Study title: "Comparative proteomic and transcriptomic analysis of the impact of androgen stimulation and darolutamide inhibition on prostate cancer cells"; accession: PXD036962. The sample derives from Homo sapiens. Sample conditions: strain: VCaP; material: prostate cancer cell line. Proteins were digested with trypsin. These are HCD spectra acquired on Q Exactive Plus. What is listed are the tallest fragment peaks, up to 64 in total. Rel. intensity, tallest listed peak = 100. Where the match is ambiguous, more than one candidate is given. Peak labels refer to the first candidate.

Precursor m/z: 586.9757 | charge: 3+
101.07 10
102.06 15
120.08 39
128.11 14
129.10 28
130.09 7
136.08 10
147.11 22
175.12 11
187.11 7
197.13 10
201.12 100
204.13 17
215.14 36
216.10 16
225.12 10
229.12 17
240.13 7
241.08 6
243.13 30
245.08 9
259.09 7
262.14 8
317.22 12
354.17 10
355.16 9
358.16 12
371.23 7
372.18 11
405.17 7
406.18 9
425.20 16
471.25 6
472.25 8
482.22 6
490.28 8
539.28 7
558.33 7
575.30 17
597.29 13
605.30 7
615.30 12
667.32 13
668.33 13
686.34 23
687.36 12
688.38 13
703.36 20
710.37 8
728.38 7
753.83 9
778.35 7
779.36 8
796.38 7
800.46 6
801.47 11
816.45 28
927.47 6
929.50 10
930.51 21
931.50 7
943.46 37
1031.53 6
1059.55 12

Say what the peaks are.
b8 at 943.46, y7 at 816.45, y1-H2O at 129.10, y6-NH3 at 686.34, y1 at 147.11, y6 at 703.36, y5 at 575.30, y2 at 204.13, a1 at 102.06, b5-H2O at 597.29, b5 at 615.30, internal-DEL at 358.16, y3 at 317.22, internal-EEL at 372.18, internal-EEL-H2O at 354.17, Imm-Q at 101.07, b3-H2O at 355.16, b8++ at 472.25, b6-H2O at 710.37, b6 at 728.38, y1-NH3 at 130.09, b2-H2O at 240.13, y2-NH3 at 187.11, y8-NH3 at 927.47, y9 at 1031.53, internal-DELI at 471.25

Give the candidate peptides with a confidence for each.
EKDELISQLQEELGK (0.99)

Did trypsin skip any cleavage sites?
Missed cleavage count: 1; located after K2.

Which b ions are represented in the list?
b5, b6 and b8.

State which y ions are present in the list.
y1, y2, y3, y5, y6, y7 and y9.